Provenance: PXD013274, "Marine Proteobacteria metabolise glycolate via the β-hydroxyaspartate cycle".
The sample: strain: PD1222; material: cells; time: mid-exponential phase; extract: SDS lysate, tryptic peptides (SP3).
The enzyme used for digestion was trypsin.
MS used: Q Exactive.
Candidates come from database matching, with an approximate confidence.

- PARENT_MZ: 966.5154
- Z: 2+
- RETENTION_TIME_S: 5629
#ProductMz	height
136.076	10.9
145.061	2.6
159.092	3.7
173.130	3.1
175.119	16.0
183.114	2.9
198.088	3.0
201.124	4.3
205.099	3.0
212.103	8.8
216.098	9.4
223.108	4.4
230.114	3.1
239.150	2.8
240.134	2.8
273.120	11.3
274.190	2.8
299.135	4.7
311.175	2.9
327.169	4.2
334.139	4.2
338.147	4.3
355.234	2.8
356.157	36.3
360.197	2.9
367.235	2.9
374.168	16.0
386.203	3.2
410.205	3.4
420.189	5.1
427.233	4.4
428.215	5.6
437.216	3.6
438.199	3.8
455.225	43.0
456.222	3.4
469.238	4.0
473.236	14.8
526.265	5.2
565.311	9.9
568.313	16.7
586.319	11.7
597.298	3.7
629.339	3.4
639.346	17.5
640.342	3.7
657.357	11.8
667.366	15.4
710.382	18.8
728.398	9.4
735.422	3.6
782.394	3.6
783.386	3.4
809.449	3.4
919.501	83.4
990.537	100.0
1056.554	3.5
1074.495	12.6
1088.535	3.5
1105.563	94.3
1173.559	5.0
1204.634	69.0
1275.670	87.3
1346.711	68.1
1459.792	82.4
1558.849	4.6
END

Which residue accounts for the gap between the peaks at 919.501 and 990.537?
They sit 71.036 apart, and that matches alanine (A) (residue mass 71.037).

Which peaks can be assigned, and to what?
{"145.061": "b2", "173.130": "internal TV-28", "175.119": "y1", "183.114": "internal TV-18", "198.088": "internal SQ-18", "201.124": "internal TV", "205.099": "internal GF", "212.103": "internal QT-18", "216.098": "internal SQ", "230.114": "internal QT", "273.120": "b3", "274.190": "y2", "355.234": "internal VLAA", "356.157": "b4-18", "374.168": "b4", "455.225": "b5-18", "473.236": "b5", "565.311": "y5", "568.313": "b6-18", "586.319": "b6", "629.339": "y13-18^2+", "639.346": "b7-18", "657.357": "b7", "710.382": "b8-18", "728.398": "b8", "735.422": "y7", "809.449": "b9-18", "919.501": "y9", "990.537": "y10", "1088.535": "y11-17", "1105.563": "y11", "1204.634": "y12", "1275.670": "y13", "1346.711": "y14", "1459.792": "y15", "1558.849": "y16"}

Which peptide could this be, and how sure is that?
GSQTVLAAVDAPSGLGFSVR
How sure: very high, 99%
Runners-up: none

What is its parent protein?
Regulatory protein, IclR (Pden_0188, A1AYG0), residues 132 to 151.